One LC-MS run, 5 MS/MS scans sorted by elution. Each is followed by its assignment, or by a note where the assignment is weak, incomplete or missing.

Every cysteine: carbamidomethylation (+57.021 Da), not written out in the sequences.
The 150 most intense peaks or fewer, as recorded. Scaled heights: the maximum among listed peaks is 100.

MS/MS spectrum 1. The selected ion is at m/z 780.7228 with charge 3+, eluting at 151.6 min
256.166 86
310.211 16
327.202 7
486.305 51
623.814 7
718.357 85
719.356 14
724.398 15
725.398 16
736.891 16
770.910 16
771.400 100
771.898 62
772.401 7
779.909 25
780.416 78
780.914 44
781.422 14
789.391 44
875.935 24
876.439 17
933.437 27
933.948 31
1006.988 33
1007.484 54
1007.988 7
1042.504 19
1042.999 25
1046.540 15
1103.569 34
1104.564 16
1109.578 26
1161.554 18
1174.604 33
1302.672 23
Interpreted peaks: 486.305: y4, 1103.569: y10, 1174.604: y11 +A, 1302.672: y12 +Q, 736.891: y14^2 +GL, 875.935: y16^2 +YD, 933.437: y17^2 +D, 1006.988: y18^2 +F, 1042.504: y19^2 +A, 256.166: b3 +AAL, 327.202: b4 +A, 876.439: y16^2 M+1, 1007.484: y18^2 M+1, 1007.988: y18^2 M+2, 1042.999: y19^2 M+1, 1104.564: y10 M+1
What it could be:
  AALAFDYDGLQASGTDEKPLTR with an M+1 precursor	good
Formula: C102H159N27O36
Intensity explained: 43%

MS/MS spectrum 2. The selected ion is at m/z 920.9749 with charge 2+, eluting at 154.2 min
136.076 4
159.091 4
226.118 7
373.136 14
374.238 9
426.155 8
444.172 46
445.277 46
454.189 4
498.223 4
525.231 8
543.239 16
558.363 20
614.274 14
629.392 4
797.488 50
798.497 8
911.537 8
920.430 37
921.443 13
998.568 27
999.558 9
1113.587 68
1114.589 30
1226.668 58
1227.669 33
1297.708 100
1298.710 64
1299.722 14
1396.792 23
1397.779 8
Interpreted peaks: 374.238: y3 +NLK, 445.277: y4 +A, 558.363: y5 +I, 629.392: y6 +A, 797.488: y8 +PA, 911.537: y9 +N, 998.568: y10 +S, 1113.587: y11 +D, 1226.668: y12 +L, 1297.708: y13 +A, 1396.792: y14 +V, 373.136: b4, 444.172: b5 +A, 543.239: b6 +V, 614.274: b7 +A, 426.155: b5-18, 525.231: b6-18, 798.497: y8 M+1, 1114.589: y11 M+1, 1227.669: y12 M+1, 1298.710: y13 M+1, 1299.722: y13 M+2
What it could be:
  GAEDAVALDSNPAAIANLK with an M+1 precursor	firm
Formula: C78H130N22O29
Intensity explained: 88%

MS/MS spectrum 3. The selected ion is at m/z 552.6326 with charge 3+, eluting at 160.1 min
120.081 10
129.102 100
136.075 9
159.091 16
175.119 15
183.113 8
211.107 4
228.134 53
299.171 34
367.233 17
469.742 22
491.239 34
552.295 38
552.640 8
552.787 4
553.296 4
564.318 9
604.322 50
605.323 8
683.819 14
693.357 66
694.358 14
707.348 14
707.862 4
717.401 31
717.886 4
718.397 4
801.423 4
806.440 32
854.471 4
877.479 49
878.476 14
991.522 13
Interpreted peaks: 175.119: y1 +R, 491.239: y4 +GMQ, 604.322: y5 +L, 717.401: y6 +L, 854.471: y7 +H, 707.348: y12^2, 801.423: b7, 469.742: b8^2 +H, 552.295: parent^3, 605.323: y5 M+1
What it could be:
  KIEMGIEHLLGMQR with an M+1 precursor	good
Formula: C71H123N21O20S2
Intensity explained: 31%

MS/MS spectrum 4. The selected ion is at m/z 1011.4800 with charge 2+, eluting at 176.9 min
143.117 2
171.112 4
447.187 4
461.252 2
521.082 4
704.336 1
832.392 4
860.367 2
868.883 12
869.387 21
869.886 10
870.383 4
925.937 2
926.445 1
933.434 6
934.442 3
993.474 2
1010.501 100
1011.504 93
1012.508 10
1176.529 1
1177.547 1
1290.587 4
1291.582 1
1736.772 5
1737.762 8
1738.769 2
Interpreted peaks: 461.252: y3 +WQK, 704.336: y5 +NE, 832.392: y7 +GA, 933.434: y8 +T, 1176.529: y10 +GW, 1290.587: y11 +N, 1736.772: y15, 868.883: y15^2, 171.112: b2 +GI, 860.367: y15-17^2, 143.117: a2, 447.187: internal PGYE, 869.387: y15^2 M+1, 869.886: y15^2 M+2, 870.383: y15^2 M+3, 934.442: y8 M+1, 1291.582: y11 M+1, 1737.762: y15 M+1, 1738.769: y15 M+2
What it could be:
  GILPGYENGWTGANEWQK with an M+2 precursor	good
Formula: C92H130N24O28
Intensity explained: 31%

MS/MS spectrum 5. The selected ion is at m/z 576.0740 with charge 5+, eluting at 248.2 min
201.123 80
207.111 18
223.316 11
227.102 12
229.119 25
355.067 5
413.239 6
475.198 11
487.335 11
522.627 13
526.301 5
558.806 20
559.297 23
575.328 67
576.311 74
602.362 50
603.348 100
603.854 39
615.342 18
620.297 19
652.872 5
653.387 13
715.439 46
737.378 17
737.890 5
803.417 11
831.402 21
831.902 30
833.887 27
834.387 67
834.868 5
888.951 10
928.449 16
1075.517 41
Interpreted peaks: 526.301: y4, 928.449: y7 +ECL, 1075.517: y8 +F, 833.887: y13^2, 834.387: y13^2 M+1
What it could be:
  AGFETLVEAGYAPEMAYFECLHELK with an M+1 precursor	tentative

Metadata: Species: Pseudomonas putida KT2440. Experimental condition: strain: PaW85 (KT2440 isogenic); material: whole cells; genotype: wild type; medium: M9 glucose + casamino acids; time: mid-log phase. Cleavage enzyme: trypsin. Data acquired on LTQ Orbitrap XL.